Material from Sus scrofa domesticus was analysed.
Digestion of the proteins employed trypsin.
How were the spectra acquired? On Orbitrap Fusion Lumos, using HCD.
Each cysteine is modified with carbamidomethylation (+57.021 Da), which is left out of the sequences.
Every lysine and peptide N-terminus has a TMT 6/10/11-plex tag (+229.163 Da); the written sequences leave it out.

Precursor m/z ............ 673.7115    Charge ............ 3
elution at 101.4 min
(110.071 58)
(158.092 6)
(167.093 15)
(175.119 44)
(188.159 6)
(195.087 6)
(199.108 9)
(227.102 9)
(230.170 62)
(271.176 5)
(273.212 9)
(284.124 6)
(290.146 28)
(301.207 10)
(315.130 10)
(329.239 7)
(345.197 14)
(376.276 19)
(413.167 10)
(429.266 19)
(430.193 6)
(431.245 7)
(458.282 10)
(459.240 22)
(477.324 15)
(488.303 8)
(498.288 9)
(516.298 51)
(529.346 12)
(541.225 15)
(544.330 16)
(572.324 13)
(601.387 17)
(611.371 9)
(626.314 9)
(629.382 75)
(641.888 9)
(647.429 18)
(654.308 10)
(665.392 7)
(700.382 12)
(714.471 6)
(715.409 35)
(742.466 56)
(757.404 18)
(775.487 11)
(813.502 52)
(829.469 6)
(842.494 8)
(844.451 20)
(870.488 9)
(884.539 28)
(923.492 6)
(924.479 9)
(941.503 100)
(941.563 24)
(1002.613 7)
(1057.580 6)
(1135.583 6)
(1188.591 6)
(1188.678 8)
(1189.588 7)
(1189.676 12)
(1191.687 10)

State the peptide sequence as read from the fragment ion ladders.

The precursor ion (m/z 673.7115, charge 3+) has a neutral mass of 2018.113 Da.

The y ions, taken from the C-terminus, build up from water plus a proton (19.018):
y1 175.119: +156.101 = R
y ion 529.346: +354.227 = a gap that this step does not resolve
y ion 715.409: +186.063 = a gap that could be W, or A + D, or E + G
y ion 844.451: +129.042 = E
y ion 941.503: +97.052 = P
y ion 1135.583: +194.080 = a gap that could be G + H
End of the y ladder to MH+: 883.54 = a gap that this step does not resolve

b series (read from the N-terminus; start 1.007, a proton):
b1 301.207: +300.200 = A with the terminal +229.16
b2 429.266: +128.059 = Q
b3 516.298: +87.032 = S
b4 629.382: +113.084 = L/I
b5 742.466: +113.084 = L/I
b6 813.502: +71.036 = A
b7 884.539: +71.037 = A
b8 941.563: +57.024 = G

Across the two ladders, b 941.563 to the complement of y 941.503: 137.06 = H

Combined: AQSLLAAGHPE[186.063][354.227]R. These steps give only the mass of each gap. Each L may be isoleucine.

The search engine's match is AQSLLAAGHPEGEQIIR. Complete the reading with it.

GE accounts for the 186.063 gap (calc. 186.064).
QII accounts for the 354.227 gap (calc. 354.227).
The whole peptide comes to 2018.111 Da, against 2018.113 measured.

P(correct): 99%
Peak annotations:
- 110.071: H immonium
- 158.092: y1-NH3
- 167.093: int(GH-CO)
- 175.119: y1
- 195.087: int(GH)
- 199.108: int(PE-CO)
- 227.102: int(PE)
- 230.170: whole tag
- 271.176: y2-NH3
- 273.212: a1
- 284.124: int(PEG)
- 301.207: b1
- 315.130: int(GEQ)
- 413.167: int(PEGE)
- 429.266: b2
- 488.303: a3
- 498.288: b3-H2O
- 516.298: b3
- 529.346: y4
- 541.225: int(PEGEQ)
- 601.387: a4
- 611.371: b4-H2O
- 629.382: b4
- 654.308: int(PEGEQI)
- 714.471: a5
- 715.409: y6
- 742.466: b5
- 813.502: b6
- 844.451: y7
- 884.539: b7
- 923.492: y8-H2O
- 924.479: y8-NH3
- 941.503: y8
- 941.563: b8
- 1135.583: y10
- 1189.588: y11-NH3